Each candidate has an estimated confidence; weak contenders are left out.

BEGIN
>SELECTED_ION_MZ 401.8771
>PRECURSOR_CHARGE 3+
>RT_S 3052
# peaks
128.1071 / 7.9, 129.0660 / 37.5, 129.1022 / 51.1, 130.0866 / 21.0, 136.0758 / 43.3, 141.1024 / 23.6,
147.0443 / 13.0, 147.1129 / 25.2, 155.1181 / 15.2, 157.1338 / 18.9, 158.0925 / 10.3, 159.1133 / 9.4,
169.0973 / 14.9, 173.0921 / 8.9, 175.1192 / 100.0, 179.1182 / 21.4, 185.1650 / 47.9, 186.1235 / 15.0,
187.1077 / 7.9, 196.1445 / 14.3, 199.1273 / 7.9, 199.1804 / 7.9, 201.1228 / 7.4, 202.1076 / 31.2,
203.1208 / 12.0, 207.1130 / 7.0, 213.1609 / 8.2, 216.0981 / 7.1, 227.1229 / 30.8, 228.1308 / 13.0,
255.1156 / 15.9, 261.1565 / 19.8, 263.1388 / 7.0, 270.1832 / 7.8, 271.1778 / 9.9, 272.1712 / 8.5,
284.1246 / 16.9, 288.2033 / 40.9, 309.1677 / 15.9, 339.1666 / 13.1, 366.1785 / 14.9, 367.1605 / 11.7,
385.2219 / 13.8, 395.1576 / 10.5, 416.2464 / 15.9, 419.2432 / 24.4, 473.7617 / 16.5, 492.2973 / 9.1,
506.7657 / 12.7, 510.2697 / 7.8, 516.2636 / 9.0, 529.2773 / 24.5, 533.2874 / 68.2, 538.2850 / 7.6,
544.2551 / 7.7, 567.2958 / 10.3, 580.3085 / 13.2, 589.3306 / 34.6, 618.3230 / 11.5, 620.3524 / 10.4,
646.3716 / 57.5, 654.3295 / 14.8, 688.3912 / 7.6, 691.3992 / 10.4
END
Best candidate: GAEDK[Carbamidomethyl]LNMIR
Probability correct: 0.90
Mods: carbamidomethylation on K5 | Elemental formula: C49H86N16O17S | Error: +1.4 ppm | Matched intensity: 35% | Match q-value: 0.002 | Protein: 14-3-3 protein epsilon (778465, Q1HPT4) | Organism: Bombyx mori | Precursor neutral mass: 1202.609 Da | Order not fixed by the main ion series: G1-A2
Peak annotations: 175.1192 [y1] | 533.2874 [y4] | 646.3716 [y5] | 288.2033 [y2] | 129.0660 [b2] | 529.2773 [y8-H2O++] | 419.2432 [y3] | 473.7617 [y7++] | 416.2464 [y6++] | 158.0925 [y1-NH3] | 271.1778 [y2-NH3] | 516.2636 [y4-NH3] | 538.2850 [y8++]

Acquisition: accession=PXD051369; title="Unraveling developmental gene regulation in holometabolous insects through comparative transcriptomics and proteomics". The specimen is from Bombyx mori. Sample details: material: whole animal; time: egg, freshly laid (white); stage: egg. Digestion of the proteins employed trypsin. The mass spectrometer used was Orbitrap Exploris 480, with HCD as the fragmentation method.